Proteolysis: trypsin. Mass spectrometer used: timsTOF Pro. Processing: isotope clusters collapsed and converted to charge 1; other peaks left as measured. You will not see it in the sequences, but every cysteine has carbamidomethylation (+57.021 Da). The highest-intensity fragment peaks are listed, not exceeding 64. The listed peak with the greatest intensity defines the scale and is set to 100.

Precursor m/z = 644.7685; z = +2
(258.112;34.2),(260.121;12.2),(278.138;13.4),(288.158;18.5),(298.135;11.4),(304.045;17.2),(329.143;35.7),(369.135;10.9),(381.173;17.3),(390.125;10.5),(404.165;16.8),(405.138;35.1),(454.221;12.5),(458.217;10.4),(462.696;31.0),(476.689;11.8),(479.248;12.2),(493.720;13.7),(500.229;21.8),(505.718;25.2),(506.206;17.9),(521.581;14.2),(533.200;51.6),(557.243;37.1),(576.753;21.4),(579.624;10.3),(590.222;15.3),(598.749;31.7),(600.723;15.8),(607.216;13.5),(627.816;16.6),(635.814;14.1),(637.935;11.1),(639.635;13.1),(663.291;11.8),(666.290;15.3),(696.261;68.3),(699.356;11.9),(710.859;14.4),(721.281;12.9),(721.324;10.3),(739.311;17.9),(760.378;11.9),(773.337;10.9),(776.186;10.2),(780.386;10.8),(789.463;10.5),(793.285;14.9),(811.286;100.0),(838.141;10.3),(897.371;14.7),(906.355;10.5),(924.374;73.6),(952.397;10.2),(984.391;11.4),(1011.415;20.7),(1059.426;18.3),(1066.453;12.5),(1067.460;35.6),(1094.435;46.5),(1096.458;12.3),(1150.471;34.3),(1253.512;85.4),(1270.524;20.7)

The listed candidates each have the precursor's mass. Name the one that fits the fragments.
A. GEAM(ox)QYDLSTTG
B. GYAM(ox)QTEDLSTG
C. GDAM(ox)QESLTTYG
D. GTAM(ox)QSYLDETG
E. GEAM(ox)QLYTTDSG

Candidate A, GEAM(ox)QYDLSTTG.

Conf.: 0.99
Assigned peaks:
b3 258.11
y3-18 260.12
y3 278.14
b4 405.14
b5 533.20
b6 696.26
b7-18 793.29
b7 811.29
b8-18 906.36
b8 924.37
b9 1011.42
b10-18 1094.44